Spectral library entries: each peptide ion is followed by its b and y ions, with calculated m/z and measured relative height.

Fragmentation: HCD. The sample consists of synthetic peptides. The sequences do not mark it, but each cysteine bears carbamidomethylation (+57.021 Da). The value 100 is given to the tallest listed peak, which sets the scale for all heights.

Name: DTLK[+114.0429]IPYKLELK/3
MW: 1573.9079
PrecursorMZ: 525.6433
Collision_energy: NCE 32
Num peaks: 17
147.11 11 y1
217.08 24 b2
260.20 22 y2
315.71 1 y5^2
330.17 1 b3
397.24 1 y6^2
445.77 28 y7^2
502.32 23 y4
572.30 4 b4
623.38 39 y9^2
630.42 10 y5
679.92 47 y10^2
685.39 2 b5
730.45 3 y11^2
793.48 8 y6
890.53 100 y7
1003.62 20 y8

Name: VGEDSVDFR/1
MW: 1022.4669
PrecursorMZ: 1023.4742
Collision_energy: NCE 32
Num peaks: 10
175.12 7 y1
322.19 100 y2
401.17 1 b4
437.21 2 y3
488.20 2 b5
623.31 39 y5
702.29 2 b7
738.34 9 y6
849.36 1 b8
867.38 1 y7

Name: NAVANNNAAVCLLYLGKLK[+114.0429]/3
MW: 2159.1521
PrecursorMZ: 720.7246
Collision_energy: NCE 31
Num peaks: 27
186.09 40 b2
261.16 28 y1
285.16 48 b3
356.19 6 b4
374.24 28 y2
418.26 2 y6^2
470.24 21 b5
502.33 17 y3
559.36 100 y4
584.28 8 b6
672.44 64 y5
698.32 4 b7
769.36 9 b8
788.95 2 y13^2
835.50 79 y6
840.40 17 b9
845.97 2 y14^2
938.51 9 y16^2
939.46 16 b10
948.59 29 y7
988.04 4 y17^2
1061.67 14 y8
1099.49 10 b11
1212.58 6 b12
1221.70 19 y9
1320.77 8 y10
1391.81 7 y11

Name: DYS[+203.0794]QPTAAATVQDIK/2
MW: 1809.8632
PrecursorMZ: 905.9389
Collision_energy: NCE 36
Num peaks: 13
147.11 6 y1
260.20 13 y2
279.10 52 b2
375.22 9 y3
503.28 22 y4
557.81 11 y11^2
602.35 20 y5
703.40 30 y6
774.44 33 y7
845.47 29 y8
916.51 20 y9
1017.56 13 y10
1114.61 100 y11

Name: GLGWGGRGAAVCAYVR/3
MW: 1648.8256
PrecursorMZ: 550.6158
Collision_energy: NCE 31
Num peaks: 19
171.11 9 b2
175.12 5 y1
228.13 3 b3
274.19 2 y2
334.66 3 y5^2
437.25 4 y3
508.29 8 y4
590.31 4 y11^2
618.82 51 y12^2
668.32 16 y5
711.86 17 y13^2
740.37 100 y14^2
741.38 24 b8
767.39 3 y6
812.42 3 b9
838.42 3 y7
883.45 5 b10
966.48 3 y9
982.52 2 b11

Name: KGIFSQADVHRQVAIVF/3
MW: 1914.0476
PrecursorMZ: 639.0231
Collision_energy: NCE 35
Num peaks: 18
166.09 61 y1
186.12 3 b2
265.15 28 y2
299.21 8 b3
446.28 7 b4
533.31 2 b5
542.28 1 b10^2
592.33 3 y10^2
620.33 15 b11^2
661.37 3 b6
684.36 19 b12^2
732.40 2 b7
733.90 31 b13^2
769.42 100 b14^2
825.96 36 b15^2
847.43 9 b8
875.49 3 b16^2
946.50 2 b9

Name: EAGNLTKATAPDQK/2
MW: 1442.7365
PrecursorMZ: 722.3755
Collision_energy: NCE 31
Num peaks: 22
147.11 10 y1
201.09 4 b2
258.11 21 b3
275.17 31 y2
390.20 6 y3
487.25 100 y4
558.29 38 y5
593.82 7 y11^2
622.34 14 y12^2
657.85 6 y13^2
659.34 38 y6
714.38 9 b7
730.37 65 y7
785.42 7 b8
858.47 1 y8
886.46 5 b9
957.50 13 b10
959.52 2 y9
1169.58 4 b12
1186.64 3 y11
1243.66 7 y12
1297.64 2 b13

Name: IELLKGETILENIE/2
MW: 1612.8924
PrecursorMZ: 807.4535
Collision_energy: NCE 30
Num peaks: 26
148.06 16 y1
243.13 100 b2
261.14 52 y2
356.22 58 b3
375.19 14 y3
442.76 4 b8^2
469.30 20 b4
499.30 17 b9^2
504.23 6 y4
555.84 16 b10^2
597.40 9 b5
617.31 6 y5
620.36 22 b11^2
654.42 6 b6
677.38 14 b12^2
730.40 2 y6
733.93 22 b13^2
783.46 18 b7
884.51 39 b8
997.59 91 b9
1110.68 31 b10
1145.60 5 y10
1239.72 24 b11
1258.69 3 y11
1353.76 37 b12
1371.77 3 y12

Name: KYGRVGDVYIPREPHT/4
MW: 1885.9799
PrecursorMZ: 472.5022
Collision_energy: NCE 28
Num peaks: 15
120.07 18 y1
257.12 6 y2
354.18 24 y3
368.69 6 y6^2
388.71 6 b7^2
438.24 6 b8^2
506.76 3 y8^2
511.94 27 b13^3
519.77 9 b9^2
532.61 27 y14^3
544.29 12 b14^3
556.30 9 y9^2
586.97 100 y15^3
589.98 6 b15^3
736.37 15 y6

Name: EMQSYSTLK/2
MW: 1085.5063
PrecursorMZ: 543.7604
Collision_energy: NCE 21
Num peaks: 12
147.11 10 y1
260.20 7 y2
261.09 13 b2
361.24 11 y3
389.15 6 b3
413.72 33 y7^2
448.28 69 y4
476.18 2 b4
479.24 7 y8^2
611.34 38 y5
698.37 100 y6
826.43 49 y7

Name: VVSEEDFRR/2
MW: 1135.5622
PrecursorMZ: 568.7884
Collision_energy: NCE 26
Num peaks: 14
175.12 68 y1
199.14 63 b2
286.18 6 b3
297.16 9 y4^2
361.68 50 y5^2
469.72 96 y7^2
478.29 100 y3
519.25 33 y8^2
544.26 9 b5
593.32 26 y4
659.29 50 b6
722.36 8 y5
938.43 61 y7
962.46 55 b8

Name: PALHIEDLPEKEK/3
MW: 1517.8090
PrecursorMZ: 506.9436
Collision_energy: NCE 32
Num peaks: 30
147.11 21 y1
169.10 18 b2
210.12 4 b4^2
266.67 9 b5^2
276.16 10 y2
282.18 5 b3
315.68 51 y5^2
331.19 17 b6^2
372.22 11 y6^2
388.70 90 b7^2
404.25 17 y3
419.24 45 b4
445.24 7 b8^2
494.25 1 y8^2
532.32 12 b5
533.29 14 y4
550.80 5 y9^2
619.32 22 y10^2
630.35 100 y5
661.37 7 b6
675.87 11 y11^2
686.86 2 b12^2
711.39 28 y12^2
743.43 12 y6
776.39 58 b7
858.46 15 y7
889.48 15 b8
987.50 20 y8
1100.58 8 y9
1115.57 3 b10